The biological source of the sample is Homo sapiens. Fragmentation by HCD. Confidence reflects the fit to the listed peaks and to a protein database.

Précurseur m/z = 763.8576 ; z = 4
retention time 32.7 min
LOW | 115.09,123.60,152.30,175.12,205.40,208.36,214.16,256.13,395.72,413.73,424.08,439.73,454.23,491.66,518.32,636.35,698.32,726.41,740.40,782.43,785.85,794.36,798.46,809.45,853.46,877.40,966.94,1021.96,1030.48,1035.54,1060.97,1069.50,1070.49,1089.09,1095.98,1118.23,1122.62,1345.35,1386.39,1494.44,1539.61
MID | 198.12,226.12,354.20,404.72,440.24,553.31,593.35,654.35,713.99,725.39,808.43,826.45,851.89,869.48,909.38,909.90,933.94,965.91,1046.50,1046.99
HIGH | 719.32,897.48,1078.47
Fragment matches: [(175.12, "y1"), (198.12, "internal PQ-CO"), (226.12, "internal PQ"), (354.20, "b7-H2O(2+)"), (404.72, "b8-H2O(2+)"), (413.73, "b8(2+)"), (440.24, "b9-H2O(2+)"), (454.23, "internal PQLD"), (553.31, "b5"), (593.35, "y5"), (636.35, "b6-H2O"), (654.35, "b6"), (719.32, "y18(3+)"), (725.39, "b7"), (740.40, "y6"), (785.85, "y13-NH3(2+)"), (794.36, "y13(2+)"), (808.43, "b8-H2O"), (826.45, "b8"), (851.89, "y14(2+)"), (869.48, "a9"), (897.48, "b9"), (909.38, "y15(2+)"), (965.91, "y16(2+)"), (1035.54, "y9"), (1078.47, "y18(2+)")]
Assignment: DRAPLTATAPQLDDEEMYSAHM(+15.99)PAHLR [leaning, 75%] or DRAPLTATAPQLDDEEM(+15.99)YSAHMPAHLR [doubtful, 20%]
The doubt is over which residue is modified.
Source protein: Marginal zone B- and B1-cell-specific protein (MZB1, Q8WU39); Residues: 23-49; Organism: Homo sapiens